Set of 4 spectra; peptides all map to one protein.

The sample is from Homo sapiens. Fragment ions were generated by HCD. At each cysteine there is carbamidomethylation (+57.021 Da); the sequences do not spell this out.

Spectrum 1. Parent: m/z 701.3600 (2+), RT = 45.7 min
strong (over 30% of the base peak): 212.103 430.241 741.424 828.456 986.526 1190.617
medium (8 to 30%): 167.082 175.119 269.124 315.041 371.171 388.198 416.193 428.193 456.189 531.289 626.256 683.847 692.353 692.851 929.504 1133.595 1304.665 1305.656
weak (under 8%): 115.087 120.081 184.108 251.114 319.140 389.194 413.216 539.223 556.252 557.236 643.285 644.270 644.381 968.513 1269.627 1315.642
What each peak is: 175.119: y1 +R | 430.241: y4 +PSA | 531.289: y5 +T | 741.424: y7 +PL | 828.456: y8 +S | 929.504: y9 +T | 986.526: y10 +G | 1133.595: y11 +F | 1190.617: y12 +G | 1304.665: y13 +N | 212.103: b2 +PN | 269.124: b3 +G | 416.193: b4 +F | 413.216: y4-NH3 | 968.513: y10-H2O | 251.114: b3-H2O | 456.189: b5-NH3 | 556.252: b6-H2O | 557.236: b6-NH3 | 643.285: b7-H2O | 644.270: b7-NH3 | 184.108: a2 | 388.198: a4 | 692.353: precursor-H2O++ | 692.851: precursor-NH3++ | 319.140: NGF internal | 120.081: imm(F)
Peptide matches:
* PNGFGTSPLTPSAR, very strong

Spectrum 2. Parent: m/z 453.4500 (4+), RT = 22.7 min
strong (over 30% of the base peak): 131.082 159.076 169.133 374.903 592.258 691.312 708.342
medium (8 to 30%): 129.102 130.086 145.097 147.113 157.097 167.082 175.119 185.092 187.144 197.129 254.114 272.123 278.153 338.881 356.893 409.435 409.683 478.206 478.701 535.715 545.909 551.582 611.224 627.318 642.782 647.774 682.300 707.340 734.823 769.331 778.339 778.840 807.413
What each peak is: 478.206: y8++ | 535.715: y9++ +D | 592.258: y10++ +L | 642.782: y11++ +T | 691.312: y12++ +P | 734.823: y13++ +S | 778.339: y14++ +S | 159.076: b2 +SA | 682.300: y12-H2O++ | 769.331: y14-H2O++ | 131.082: a2 | 778.840: y14++ isotope
Peptide matches:
* SAPSSPTLDCEKM[Oxidation]DSAV, very strong

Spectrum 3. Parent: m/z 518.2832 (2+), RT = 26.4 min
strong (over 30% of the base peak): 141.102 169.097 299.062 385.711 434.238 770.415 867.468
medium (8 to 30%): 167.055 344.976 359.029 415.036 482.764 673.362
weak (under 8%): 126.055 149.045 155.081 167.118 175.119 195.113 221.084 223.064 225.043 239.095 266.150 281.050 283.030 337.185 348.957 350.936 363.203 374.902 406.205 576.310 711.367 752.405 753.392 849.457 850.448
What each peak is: 175.119: y1 +R | 406.205: y4 +GSS | 576.310: y6 +GL | 673.362: y7 +P | 337.185: y7++ | 770.415: y8 +P | 385.711: y8++ | 867.468: y9 +P | 434.238: y9++ | 482.764: y10++ +P | 169.097: b2 +AP | 266.150: b3 +P | 363.203: b4 +P | 752.405: y8-H2O | 753.392: y8-NH3 | 849.457: y9-H2O | 850.448: y9-NH3 | 141.102: a2 | 155.081: PG internal | 167.118: PP-CO internal | 195.113: PP internal
Peptide matches:
* APPPPGLGSSR, very strong

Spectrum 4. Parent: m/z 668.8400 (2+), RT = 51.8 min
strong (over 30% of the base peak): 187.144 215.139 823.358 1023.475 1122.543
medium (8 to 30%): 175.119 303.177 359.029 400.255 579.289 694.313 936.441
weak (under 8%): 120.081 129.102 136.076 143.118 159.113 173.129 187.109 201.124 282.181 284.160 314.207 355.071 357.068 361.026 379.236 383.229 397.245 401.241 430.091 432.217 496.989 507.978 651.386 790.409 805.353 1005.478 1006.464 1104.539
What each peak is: 175.119: y1 +R | 303.177: y2 +Q | 432.217: y3 +E | 579.289: y4 +F | 694.313: y5 +D | 823.358: y6 +E | 936.441: y7 +L | 1023.475: y8 +S | 1122.543: y9 +V | 215.139: b2 +TI | 314.207: b3 +V | 401.241: b4 +S | 805.353: y6-H2O | 1104.539: y9-H2O | 383.229: b4-H2O | 187.144: a2 | 159.113: VS-CO internal | 173.129: SL-CO internal | 187.109: VS internal | 201.124: SL internal | 120.081: imm(F)
Peptide matches:
* TIVSLEDFEQR, very strong

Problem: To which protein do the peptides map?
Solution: Nuclear distribution protein nudE-like 1 (NDEL1, Q9GZM8).

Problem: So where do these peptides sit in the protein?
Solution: TIVSLEDFEQR (132-142), SAPSSPTLDCEKMDSAV (194-210), PNGFGTSPLTPSAR (236-249), APPPPGLGSSR (323-333).

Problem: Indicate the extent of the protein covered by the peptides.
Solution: 53/345 residues (15%).